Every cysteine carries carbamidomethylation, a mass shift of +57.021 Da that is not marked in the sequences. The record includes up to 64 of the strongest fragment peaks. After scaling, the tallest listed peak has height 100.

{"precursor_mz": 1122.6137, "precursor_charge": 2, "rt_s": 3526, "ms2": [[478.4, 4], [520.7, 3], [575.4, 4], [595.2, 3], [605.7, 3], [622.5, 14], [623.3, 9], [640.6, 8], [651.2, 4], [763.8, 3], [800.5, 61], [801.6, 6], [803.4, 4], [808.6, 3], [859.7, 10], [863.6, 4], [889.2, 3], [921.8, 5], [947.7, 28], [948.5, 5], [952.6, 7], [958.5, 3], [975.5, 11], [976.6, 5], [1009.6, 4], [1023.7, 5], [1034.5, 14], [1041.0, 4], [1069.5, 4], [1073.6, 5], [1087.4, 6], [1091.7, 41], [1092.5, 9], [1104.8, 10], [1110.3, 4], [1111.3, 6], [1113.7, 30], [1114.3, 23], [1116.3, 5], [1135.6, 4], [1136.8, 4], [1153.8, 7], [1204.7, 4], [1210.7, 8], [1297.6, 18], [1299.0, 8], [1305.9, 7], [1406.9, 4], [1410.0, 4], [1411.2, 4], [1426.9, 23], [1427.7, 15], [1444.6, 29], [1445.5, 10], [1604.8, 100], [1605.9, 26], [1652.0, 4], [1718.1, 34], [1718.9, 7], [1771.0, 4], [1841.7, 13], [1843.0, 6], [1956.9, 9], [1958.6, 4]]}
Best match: LNLSVLPTTTIGSFPQTADLR
Estimated probability: 99%
Formula: C100H166N26O32 | Theoretical neutral mass: 2243.2161 Da | Error: -1.5 ppm | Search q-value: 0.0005 | Observed mass: 2243.213 Da | Residues whose order the peaks leave open: L1-L3, S4-V5, P7-T10, P15-Q16, L20-R21
Marked peaks: 575.4 [y5], 622.5 [b6-H2O], 800.5 [y7], 801.6 [y7 iso1], 859.7 [y16++], 947.7 [y8], 948.5 [y8 iso1], 952.6 [y18++], 1023.7 [b10-NH3], 1034.5 [y9], 1073.6 [y10-H2O], 1091.7 [y10], 1092.5 [y10 iso1], 1113.7 [p-H2O++], 1135.6 [b11-H2O], 1136.8 [b11-NH3], 1153.8 [b11], 1204.7 [y11], 1210.7 [b12], 1297.6 [b13], 1426.9 [b14-H2O], 1427.7 [b14-H2O iso1], 1444.6 [b14], 1445.5 [b14 iso1], 1604.8 [y15], 1605.9 [y15 iso1], 1652.0 [b16-H2O], 1718.1 [y16], 1718.9 [y16 iso1], 1771.0 [b17], 1841.7 [b18], 1956.9 [b19]

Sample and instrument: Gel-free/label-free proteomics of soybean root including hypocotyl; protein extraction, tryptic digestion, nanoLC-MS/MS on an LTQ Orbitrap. Recorded for this sample: organism: Glycine max. Digestion was done with trypsin. Data were collected on LTQ Orbitrap. Fragment masses are of low resolution, good to about 0.5 m/z.